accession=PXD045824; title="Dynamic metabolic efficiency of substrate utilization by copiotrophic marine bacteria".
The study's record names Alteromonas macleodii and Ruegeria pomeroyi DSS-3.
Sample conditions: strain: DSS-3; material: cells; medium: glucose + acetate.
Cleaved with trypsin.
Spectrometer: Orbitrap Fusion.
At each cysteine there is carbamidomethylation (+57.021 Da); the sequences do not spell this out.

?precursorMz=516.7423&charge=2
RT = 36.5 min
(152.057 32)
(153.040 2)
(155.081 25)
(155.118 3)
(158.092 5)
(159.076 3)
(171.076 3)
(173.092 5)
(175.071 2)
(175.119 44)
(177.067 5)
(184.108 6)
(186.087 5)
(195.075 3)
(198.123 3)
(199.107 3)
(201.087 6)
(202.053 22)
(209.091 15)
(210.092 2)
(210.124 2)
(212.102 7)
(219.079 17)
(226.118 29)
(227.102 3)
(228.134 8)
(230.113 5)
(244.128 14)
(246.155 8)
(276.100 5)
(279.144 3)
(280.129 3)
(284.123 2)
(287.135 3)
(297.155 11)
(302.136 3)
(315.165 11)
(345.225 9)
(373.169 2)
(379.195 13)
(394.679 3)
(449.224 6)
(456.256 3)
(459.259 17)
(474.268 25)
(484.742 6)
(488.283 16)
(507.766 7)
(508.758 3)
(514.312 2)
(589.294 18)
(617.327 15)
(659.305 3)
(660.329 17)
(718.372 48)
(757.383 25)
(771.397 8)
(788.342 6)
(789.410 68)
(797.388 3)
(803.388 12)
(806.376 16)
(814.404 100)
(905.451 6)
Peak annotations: 175.119 -> y1, 246.155 -> y2, 345.225 -> y3, 474.268 -> y4, 589.294 -> y5, 660.329 -> y6, 757.383 -> y7, 379.195 -> y7^2+, 814.404 -> y8, 219.079 -> b2, 276.100 -> b3, 158.092 -> y1-NH3, 456.256 -> y4-H2O, 155.081 -> b2-CH4SO, 212.102 -> b3-CH4SO, 484.742 -> prec-CH4SO^2+, 226.118 -> int GPA, 284.123 -> int PAD
Suggested sequence: AM[+15.9949]GPADEVAR 99%
Modifications: oxidation on M2 | Elemental formula: C41H69N13O16S | Error: -0.5 ppm | Explained intensity: 46% | From protein: Nicotinate phosphoribosyltransferase (pncB, Q5LWQ2) | Position in protein: 421-430 | Taxon: Ruegeria pomeroyi | Measured neutral mass: 1031.470 Da | Residues whose order the peaks leave open: A1-M2
Probable second peptide in the scan: DKATEALER (2+, m/z 516.77): 244.128 -> b2, 315.165 -> b3, 488.283 -> y4, 617.327 -> y5, 718.372 -> y6, 789.410 -> y7